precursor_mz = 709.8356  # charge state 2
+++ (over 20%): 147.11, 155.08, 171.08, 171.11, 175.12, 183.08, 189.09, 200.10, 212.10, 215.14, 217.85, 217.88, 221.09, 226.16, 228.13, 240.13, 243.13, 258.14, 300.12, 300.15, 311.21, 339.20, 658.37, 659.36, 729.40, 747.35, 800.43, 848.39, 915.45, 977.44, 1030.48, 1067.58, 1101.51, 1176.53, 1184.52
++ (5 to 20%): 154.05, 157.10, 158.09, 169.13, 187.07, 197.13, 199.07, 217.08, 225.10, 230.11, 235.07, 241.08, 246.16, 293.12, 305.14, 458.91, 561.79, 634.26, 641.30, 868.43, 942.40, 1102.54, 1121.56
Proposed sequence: LEAQETLNEEDK (confidence 99%)
Formula: C58H95N15O26
Mass error: -0.4 ppm
Intensity explained: 19%
Bond coverage: 6 of 11
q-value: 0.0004
From protein: Bromodomain adjacent to zinc finger domain protein 2A (BAZ2A, Q9UIF9)
Location: 696-707
Organism: Homo sapiens
Peak annotations: 147.11 = y1 | 215.14 = a2 | 243.13 = b2 | 634.26 = y5 | 747.35 = y6 | 848.39 = y7 | 977.44 = y8 | 1176.53 = y10

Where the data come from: The sample analysed here came from Homo sapiens. The sample: material: cells; extract: streptavidin pull-down of biotinylated proteins. Enzyme: trypsin. The peptides were measured on Q Exactive HF. Fragment m/z values are singly charged equivalents where a charge could be assigned, and as recorded otherwise.